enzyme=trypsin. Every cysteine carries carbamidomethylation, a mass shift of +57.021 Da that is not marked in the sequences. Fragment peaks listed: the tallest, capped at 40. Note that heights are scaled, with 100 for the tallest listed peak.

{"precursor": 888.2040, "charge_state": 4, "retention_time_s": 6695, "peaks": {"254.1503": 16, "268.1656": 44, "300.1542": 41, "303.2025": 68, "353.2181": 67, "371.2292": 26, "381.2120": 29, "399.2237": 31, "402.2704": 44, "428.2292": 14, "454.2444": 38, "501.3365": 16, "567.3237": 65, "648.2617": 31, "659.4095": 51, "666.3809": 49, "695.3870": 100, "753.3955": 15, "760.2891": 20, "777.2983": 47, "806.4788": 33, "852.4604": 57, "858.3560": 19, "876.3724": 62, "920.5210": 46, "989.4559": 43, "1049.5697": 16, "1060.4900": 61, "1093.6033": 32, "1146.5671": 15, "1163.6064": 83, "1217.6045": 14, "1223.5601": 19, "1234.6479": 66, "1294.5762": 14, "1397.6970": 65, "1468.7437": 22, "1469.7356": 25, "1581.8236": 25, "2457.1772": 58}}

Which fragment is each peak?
{"y3": 303.20, "y4": 402.27, "y5": 501.34, "y7": 659.41, "y8": 806.48, "y9": 920.52, "y10": 1049.57, "y11": 1163.61, "y12": 1234.65, "y13": 1397.70, "y14": 1468.74, "y15": 1581.82, "y23": 2457.18, "b3": 300.15, "b4": 399.22, "b7": 666.38, "b8": 852.46, "b10": 1093.60, "y11-NH3": 1146.57, "y12-NH3": 1217.60, "b4-H2O": 381.21, "a4": 371.23, "internal-GVP": 254.15, "internal-VPA": 268.17, "internal-WLQ": 428.23, "internal-PAVW": 454.24, "internal-PGTYND": 648.26, "internal-PAVWLQ": 695.39, "y14 isotope": 1469.74}

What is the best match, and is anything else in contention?
ELGVPAVWLQPGTYNDEVLAYANENFGTVVVGK
Chance of being right: 99%
Lower-ranked matches: nothing close

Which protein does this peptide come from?
CoA-binding domain-containing protein (SMACR_04741, A0A8S9A8U0), residues 150 to 182.

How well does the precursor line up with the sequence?
Calc. m/z 888.2030, error +1.2 ppm.

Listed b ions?
b3, b4, b7, b8 and b10.